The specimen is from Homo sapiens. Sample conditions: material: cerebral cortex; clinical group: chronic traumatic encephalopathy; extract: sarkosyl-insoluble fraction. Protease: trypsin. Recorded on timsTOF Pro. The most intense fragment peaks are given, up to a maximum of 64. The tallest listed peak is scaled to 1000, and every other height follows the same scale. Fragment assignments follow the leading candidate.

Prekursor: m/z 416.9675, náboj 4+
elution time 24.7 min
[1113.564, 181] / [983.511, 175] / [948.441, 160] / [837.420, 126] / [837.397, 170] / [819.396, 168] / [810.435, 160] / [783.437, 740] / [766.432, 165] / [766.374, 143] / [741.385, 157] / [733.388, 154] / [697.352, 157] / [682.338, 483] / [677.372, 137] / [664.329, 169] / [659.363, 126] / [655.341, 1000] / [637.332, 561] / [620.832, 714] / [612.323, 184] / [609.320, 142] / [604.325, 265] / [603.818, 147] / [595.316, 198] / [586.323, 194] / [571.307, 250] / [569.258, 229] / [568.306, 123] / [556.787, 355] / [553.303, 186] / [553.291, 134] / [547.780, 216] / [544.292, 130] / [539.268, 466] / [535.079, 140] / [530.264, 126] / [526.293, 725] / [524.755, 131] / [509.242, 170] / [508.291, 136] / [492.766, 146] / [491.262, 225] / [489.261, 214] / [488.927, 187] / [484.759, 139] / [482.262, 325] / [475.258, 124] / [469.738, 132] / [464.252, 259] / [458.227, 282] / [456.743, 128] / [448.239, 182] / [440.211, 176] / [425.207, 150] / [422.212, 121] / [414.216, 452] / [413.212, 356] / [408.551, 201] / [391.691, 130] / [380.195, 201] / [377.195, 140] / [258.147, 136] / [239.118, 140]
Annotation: 413.212: y3; 526.293: y4; 655.341: y5; 783.437: y6; 456.743: y7 2+; 983.511: y8; 556.787: y9 2+; 620.832: y10 2+; 414.216: y10 3+; 677.372: y11 2+; 488.927: y12 3+; 425.207: b4; 553.303: b5; 682.338: b6; 377.195: b7 2+; 258.147: y2-H2O; 508.291: y4-H2O; 637.332: y5-H2O; 547.780: y9-H2O 2+; 612.323: y10-NH3 2+; 664.329: b6-H2O; 380.195: internal ELH; 458.227: internal KEAE; 482.262: internal E(-h2o)LKE; 489.261: y12 3+ isotope
Sequence: EAE(-h2o)LKEAEKELHEK, 0.45; alternatively E(-h2o)AELKEAEKELHEK, 0.45